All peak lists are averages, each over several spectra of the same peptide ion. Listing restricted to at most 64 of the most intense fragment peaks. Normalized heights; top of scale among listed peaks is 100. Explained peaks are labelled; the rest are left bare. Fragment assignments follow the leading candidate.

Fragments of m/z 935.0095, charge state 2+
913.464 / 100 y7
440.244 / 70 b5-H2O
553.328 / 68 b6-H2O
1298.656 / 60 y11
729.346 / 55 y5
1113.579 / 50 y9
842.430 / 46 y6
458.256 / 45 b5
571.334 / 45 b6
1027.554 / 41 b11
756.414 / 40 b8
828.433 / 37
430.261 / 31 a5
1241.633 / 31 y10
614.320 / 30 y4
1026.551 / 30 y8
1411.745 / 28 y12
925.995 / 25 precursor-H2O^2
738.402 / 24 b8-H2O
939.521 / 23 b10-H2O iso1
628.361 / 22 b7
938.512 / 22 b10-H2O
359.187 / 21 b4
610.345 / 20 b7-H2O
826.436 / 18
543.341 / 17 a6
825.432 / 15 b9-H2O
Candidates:
1. TIGSVLGQSIALDYYIR	99%
Mods: none
Formula: C85H137N21O26
Backbone bonds with an ion: 10 of 16
Order not shown by the fragments: T1-S4, Y14-R17

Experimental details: Derived from Zea mays. Precursor fragmentation: CID.